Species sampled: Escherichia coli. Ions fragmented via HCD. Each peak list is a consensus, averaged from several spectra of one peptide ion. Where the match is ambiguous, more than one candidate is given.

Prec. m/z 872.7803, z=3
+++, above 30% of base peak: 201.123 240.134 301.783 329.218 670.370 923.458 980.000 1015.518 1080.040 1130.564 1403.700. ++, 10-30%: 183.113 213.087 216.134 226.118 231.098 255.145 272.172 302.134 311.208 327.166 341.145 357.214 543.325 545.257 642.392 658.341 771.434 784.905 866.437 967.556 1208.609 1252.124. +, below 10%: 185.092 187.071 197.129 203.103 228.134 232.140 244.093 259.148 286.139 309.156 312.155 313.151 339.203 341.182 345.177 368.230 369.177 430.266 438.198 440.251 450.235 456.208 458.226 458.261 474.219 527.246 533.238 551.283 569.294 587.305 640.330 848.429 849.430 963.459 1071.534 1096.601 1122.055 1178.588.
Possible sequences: {"LSGVTEALNYNDSREPVEVSALPR": "very high"}
Modified residues: none
Formula: C112H182N32O40
Theoretical neutral mass: 2615.3191 Da
Source protein: Sensor histidine kinase HprS (hprS, P76339)
Order not shown by the fragments: G3-V4, L8-N9, N11-D12, S13-R14, P16-V17, S20-L22, P23-R24
Peak annotations:
183.113 → b(2)-H2O
197.129 → internal PV
201.123 → b(2)
203.103 → internal TE-CO
213.087 → internal TE-H2O
228.134 → internal LN
231.098 → internal TE
240.134 → b(3)-H2O
255.145 → y(2)-NH3
272.172 → y(2)
302.134 → internal TEA
329.218 → a(4)
339.203 → b(4)-H2O
345.177 → internal SGVT
357.214 → b(4)
368.230 → y(3)-NH3
430.266 → a(5)
440.251 → b(5)-H2O
458.261 → b(5)
543.325 → y(5)
569.294 → b(6)-H2O
587.305 → b(6)
640.330 → b(7)-H2O
642.392 → y(6)
658.341 → b(7)
670.370 → y(12)(2+)
784.905 → y(14)(2+)
866.437 → y(15)(2+)
923.458 → b(17)(2+)
967.556 → y(9)
980.000 → y(17)(2+)
1015.518 → y(18)(2+)
1071.534 → y(19)-NH3(2+)
1080.040 → y(19)(2+)
1096.601 → y(10)
1122.055 → y(20)-NH3(2+)
1130.564 → y(20)(2+)
1208.609 → y(22)(2+)
1252.124 → y(23)(2+)